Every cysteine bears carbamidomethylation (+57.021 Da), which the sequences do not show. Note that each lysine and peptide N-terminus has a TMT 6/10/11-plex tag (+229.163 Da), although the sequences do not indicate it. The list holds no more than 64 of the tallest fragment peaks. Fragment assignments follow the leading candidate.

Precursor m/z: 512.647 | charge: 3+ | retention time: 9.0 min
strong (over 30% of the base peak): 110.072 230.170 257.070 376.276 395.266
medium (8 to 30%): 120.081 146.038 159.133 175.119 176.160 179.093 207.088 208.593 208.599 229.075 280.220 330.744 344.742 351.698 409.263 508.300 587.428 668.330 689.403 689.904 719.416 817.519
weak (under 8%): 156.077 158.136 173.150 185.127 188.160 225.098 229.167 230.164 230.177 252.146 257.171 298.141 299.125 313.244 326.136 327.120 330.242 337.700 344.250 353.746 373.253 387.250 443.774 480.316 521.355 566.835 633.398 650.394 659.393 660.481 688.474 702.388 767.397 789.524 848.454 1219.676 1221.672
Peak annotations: 110.07 [immonium H], 230.17 [cleaved tag], 257.17 [y2++], 344.74 [b2++], 351.70 [y4-NH3++], 376.28 [y1], 409.26 [b3++], 443.77 [b4++], 587.43 [b1], 650.39 [y3], 660.48 [a2], 688.47 [b2], 702.39 [y4-NH3], 719.42 [y4], 789.52 [a3], 817.52 [b3], 848.45 [y5]
Ranking:
- KTES[Dehydrated]HHK, 0.90
Calculated monoisotopic mass: 1534.9188 Da
Bond coverage: 6 of 6
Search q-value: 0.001

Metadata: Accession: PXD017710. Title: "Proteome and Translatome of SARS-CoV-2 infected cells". The sample was sourced from Homo sapiens. Recorded for this sample: run type: fraction series; material: cells; fraction: 7. Proteins were proteolysed with trypsin. Instrument: Q Exactive HF; fragmentation: HCD.